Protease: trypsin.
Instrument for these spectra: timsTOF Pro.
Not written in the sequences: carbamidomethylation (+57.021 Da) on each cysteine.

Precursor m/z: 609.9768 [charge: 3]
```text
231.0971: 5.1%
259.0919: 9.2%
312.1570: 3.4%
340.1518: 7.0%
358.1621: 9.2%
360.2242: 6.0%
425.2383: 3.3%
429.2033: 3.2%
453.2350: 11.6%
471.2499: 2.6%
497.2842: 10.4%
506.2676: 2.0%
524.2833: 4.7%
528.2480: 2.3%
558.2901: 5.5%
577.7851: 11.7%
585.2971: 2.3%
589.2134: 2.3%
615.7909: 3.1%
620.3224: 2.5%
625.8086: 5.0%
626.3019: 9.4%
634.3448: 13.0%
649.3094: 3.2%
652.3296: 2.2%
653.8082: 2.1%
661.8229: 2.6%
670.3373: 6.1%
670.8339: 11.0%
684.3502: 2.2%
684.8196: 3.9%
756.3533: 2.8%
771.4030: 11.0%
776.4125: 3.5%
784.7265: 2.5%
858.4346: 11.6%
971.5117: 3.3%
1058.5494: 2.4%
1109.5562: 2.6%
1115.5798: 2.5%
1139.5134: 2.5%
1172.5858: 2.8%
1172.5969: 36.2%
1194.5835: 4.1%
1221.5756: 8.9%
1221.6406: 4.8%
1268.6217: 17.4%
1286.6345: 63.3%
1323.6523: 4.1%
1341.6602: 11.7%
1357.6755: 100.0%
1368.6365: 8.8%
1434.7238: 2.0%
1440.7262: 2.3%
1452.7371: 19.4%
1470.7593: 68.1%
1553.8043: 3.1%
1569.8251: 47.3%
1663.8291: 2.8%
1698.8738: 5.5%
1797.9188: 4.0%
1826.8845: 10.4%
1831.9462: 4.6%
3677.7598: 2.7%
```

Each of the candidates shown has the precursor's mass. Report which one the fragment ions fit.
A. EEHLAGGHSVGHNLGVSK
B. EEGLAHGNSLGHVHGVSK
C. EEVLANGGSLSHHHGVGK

C, sequence EEVLANGGSLSHHHGVGK. Matches (b and y ions) = 3 for A, 4 for B and 19 for C.

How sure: 99%
Peak assignments: a2 (231.10); b2 (259.09); b3-H2O (340.15); b3 (358.16); y4 (360.22); b4-H2O (453.24); b4 (471.25); y5 (497.28); y11²⁺ (558.29); y6 (634.34); y14-H2O²⁺ (670.34); y14-NH3²⁺ (670.83); y7 (771.40); y16-H2O²⁺ (776.41); y8 (858.43); y9 (971.51); y10 (1058.55); y11 (1115.58); y12 (1172.60); b12 (1194.58); y13-H2O (1268.62); y13 (1286.63); y14 (1357.68); y15-H2O (1452.74); y15 (1470.76); y16 (1569.83); y17 (1698.87)